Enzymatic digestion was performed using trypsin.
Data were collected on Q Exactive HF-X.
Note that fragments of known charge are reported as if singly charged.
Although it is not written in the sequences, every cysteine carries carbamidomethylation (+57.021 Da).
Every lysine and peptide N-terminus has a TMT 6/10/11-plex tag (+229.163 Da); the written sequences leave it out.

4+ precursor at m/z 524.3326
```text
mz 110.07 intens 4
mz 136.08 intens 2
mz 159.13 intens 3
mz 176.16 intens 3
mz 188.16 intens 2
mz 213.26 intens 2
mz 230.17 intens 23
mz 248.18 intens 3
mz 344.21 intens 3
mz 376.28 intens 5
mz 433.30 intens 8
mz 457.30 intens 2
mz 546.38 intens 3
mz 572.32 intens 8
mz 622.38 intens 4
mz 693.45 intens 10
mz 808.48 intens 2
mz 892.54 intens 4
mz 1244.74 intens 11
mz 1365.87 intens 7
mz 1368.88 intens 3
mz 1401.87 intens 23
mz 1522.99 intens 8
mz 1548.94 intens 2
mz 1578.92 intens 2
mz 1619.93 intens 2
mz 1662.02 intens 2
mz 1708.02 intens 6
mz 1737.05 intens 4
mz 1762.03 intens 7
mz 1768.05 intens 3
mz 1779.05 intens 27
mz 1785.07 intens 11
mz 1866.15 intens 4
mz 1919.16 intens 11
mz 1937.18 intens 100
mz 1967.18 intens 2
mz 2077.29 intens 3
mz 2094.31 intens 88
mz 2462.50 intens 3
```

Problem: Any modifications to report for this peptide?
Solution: No, nothing to report.

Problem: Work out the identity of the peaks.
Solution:
m/z 376.28: y1
m/z 433.30: y2
m/z 546.38: y3
m/z 693.45: y4
m/z 808.48: y5
m/z 1522.99: y7
m/z 344.21: b1
m/z 457.30: b2
m/z 572.32: b3
m/z 1401.87: b6
m/z 1548.94: b7
m/z 1662.02: b8
m/z 2094.31: parent
m/z 230.17: intact tag

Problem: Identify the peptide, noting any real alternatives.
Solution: NLDKKDFLGK (confidence 99%)

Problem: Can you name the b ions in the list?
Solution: b1, b2, b3, b6, b7 and b8.